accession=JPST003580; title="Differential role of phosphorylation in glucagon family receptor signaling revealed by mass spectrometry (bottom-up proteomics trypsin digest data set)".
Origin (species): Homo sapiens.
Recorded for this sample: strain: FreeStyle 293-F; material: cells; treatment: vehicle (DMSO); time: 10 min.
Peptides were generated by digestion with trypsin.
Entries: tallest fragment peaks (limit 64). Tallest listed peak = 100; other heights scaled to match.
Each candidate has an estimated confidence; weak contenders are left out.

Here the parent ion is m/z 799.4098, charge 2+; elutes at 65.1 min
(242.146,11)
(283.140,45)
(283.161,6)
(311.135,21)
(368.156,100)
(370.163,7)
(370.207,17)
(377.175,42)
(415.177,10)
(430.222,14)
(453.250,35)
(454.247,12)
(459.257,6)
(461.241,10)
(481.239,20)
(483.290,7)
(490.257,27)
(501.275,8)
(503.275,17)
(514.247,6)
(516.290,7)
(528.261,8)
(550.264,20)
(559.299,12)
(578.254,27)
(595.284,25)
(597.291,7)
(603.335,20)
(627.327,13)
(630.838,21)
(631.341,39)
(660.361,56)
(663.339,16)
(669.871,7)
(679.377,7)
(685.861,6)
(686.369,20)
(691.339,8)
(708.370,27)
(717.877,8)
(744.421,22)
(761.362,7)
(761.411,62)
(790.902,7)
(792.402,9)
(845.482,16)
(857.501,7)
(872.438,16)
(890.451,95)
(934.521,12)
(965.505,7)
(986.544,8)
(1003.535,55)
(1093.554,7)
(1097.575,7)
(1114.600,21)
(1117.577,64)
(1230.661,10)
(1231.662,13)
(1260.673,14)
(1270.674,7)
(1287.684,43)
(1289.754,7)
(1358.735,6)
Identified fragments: 377.175 = y3 +SDR, 490.257 = y4 +L, 603.335 = y5 +L, 660.361 = y6 +G, 761.411 = y7 +T, 890.451 = y8 +E, 1003.535 = y9 +I, 1117.577 = y10 +N, 559.299 = y10 2+, 1230.661 = y11 +L, 1287.684 = y12 +G, 717.877 = y13 2+ +F, 311.135 = b2 +YF, 368.156 = b3 +G, 481.239 = b4 +L, 595.284 = b5 +N, 708.370 = b6 +I, 872.438 = y8-H2O, 1270.674 = y12-NH3, 578.254 = b5-NH3, 691.339 = b6-NH3, 283.140 = a2, 453.250 = a4, 790.902 = parent-NH3 2+, 1231.662 = y11 iso1
Top candidate: YFGLNIETGLLSDR
Estimated probability: 99%
Formula: C72H112N18O23
Calculated mass: 1596.8148 Da
Precursor mass error: -6.1 ppm
Bonds covered: 11 of 13
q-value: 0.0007
Protein's organism: Homo sapiens
Neutral mass: 1596.805 Da
Peptide ends: one end was not made by the enzyme
Order taken from the database: S12-R14